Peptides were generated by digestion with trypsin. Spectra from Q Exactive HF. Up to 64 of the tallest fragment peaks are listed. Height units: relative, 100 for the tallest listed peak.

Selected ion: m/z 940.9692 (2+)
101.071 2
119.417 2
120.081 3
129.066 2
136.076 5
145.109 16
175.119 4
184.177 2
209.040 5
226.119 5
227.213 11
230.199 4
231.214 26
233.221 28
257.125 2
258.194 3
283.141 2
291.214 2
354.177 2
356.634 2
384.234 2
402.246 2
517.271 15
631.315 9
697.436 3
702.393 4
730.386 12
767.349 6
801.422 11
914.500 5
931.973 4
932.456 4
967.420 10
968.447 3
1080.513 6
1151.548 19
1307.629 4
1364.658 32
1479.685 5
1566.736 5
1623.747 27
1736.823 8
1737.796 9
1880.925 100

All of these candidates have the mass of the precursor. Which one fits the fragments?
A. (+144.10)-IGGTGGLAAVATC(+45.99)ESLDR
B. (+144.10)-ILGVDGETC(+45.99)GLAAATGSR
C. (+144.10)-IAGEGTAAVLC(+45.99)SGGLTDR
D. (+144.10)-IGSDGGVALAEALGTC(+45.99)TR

D

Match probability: 0.99
Fragment assignments: 145.109 [intact tag] | 175.119 [y1] | 230.199 [a1] | 258.194 [b1] | 384.234 [b3-H2O] | 402.246 [b3] | 517.271 [b4] | 631.315 [b6] | 730.386 [b7] | 767.349 [y7] | 801.422 [b8] | 914.500 [b9] | 931.973 [p-H2O^2] | 932.456 [p-NH3^2] | 967.420 [y9] | 1080.513 [y10] | 1151.548 [y11] | 1307.629 [y13] | 1364.658 [y14] | 1479.685 [y15] | 1566.736 [y16] | 1623.747 [y17] | 1880.925 [p]